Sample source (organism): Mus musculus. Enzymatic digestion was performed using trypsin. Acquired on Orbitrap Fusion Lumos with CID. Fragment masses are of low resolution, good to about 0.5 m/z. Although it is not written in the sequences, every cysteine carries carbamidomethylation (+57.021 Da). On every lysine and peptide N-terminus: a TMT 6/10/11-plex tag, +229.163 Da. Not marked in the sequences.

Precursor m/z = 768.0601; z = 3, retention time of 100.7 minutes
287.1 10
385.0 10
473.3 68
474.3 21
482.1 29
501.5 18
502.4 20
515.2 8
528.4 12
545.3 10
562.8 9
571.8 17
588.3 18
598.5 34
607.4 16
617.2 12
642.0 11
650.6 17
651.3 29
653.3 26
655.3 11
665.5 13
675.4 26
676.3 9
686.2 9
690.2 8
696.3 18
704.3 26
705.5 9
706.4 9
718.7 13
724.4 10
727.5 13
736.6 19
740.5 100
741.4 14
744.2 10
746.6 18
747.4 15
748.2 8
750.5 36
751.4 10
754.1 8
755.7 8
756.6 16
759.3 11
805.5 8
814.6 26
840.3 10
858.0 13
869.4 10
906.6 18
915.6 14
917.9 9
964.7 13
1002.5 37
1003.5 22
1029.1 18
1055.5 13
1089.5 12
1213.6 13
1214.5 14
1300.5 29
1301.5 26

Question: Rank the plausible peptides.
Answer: VADPQEGESASPMVSDPK (99%)

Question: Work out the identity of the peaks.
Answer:
y(2): 473.3
y(2) M+1: 474.3
b(3): 515.2
y(8)^2+: 545.3
b(9)-H2O^2+: 562.8
b(9)^2+ or y(9)-H2O^2+: 571.8
y(3): 588.3
b(10)-H2O^2+: 598.5
b(10)^2+: 607.4
b(11)-H2O^2+: 642.0
b(11)^2+: 651.3
y(4): 675.4
y(4) M+1: 676.3
b(5): 740.5
b(5) M+1: 741.4
b(14)-H2O^2+: 805.5
b(14)^2+: 814.6
b(15)^2+: 858.0
b(6): 869.4
b(16)^2+: 915.6
y(7): 1002.5
y(7) M+1: 1003.5
b(8): 1055.5
y(8): 1089.5
b(10): 1213.6
b(11): 1300.5
b(11) M+1: 1301.5

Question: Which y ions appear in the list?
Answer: y2, y3, y4, y7 and y8.

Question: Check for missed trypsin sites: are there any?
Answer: Zero.